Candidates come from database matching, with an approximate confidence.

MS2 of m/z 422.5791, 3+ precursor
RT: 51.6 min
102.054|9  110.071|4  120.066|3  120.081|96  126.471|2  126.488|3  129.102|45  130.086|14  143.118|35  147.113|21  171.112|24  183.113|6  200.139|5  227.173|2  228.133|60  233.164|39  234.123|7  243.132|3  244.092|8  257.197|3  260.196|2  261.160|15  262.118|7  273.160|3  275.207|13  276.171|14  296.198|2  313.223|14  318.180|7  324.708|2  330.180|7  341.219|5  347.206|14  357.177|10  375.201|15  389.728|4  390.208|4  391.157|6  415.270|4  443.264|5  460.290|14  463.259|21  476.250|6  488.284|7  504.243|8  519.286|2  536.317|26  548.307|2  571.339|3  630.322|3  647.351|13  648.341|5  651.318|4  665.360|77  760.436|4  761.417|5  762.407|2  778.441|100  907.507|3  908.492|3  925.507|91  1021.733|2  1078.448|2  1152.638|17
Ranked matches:
1. LGGLFLENFKK [very high, 99%]
Modified residues: none | Molecular formula: C61H96N14O15 | Precursor mass error: -2.0 ppm | Intensity explained: 91% | Bonds covered: 9 of 10 | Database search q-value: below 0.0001 | Protein's organism: Sordaria macrospora | Neutral mass: 1264.715 Da | Order not shown by the fragments: N8-F9
Fragment assignments: 102.05 [Imm-E], 120.08 [Imm-F], 129.10 [y1-H2O], 130.09 [y1-NH3], 143.12 [a2], 147.11 [y1], 171.11 [b2], 200.14 [a3], 228.13 [b3], 233.16 [internal LF-CO], 234.12 [internal NF-CO], 243.13 [internal LE], 244.09 [internal EN], 257.20 [y2-H2O], 261.16 [internal LF], 262.12 [internal NF], 275.21 [y2], 276.17 [internal FK], 313.22 [a4], 318.18 [internal GLF], 341.22 [b4], 357.18 [internal LEN], 375.20 [internal GGLF], 389.73 [y6++], 391.16 [internal ENF], 460.29 [a5], 463.26 [y7++], 488.28 [b5], 504.24 [internal FLEN], 519.29 [y4-NH3], 536.32 [y4], 548.31 [y9++], 647.35 [y5-H2O], 665.36 [y5], 760.44 [y6-H2O], 761.42 [y6-NH3], 778.44 [y6], 907.51 [y7-H2O], 908.49 [y7-NH3], 925.51 [y7], 1152.64 [y10]

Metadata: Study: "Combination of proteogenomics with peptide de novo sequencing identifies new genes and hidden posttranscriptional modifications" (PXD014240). The analysed material came from Sordaria macrospora. Sample conditions: strain: R19027 (wild type); genotype: wild type; genome: PRJNA391581; material: mycelium; time: 7 days; medium: BMM liquid medium; method: trypsin digestion, pH 8. Proteins were digested with trypsin.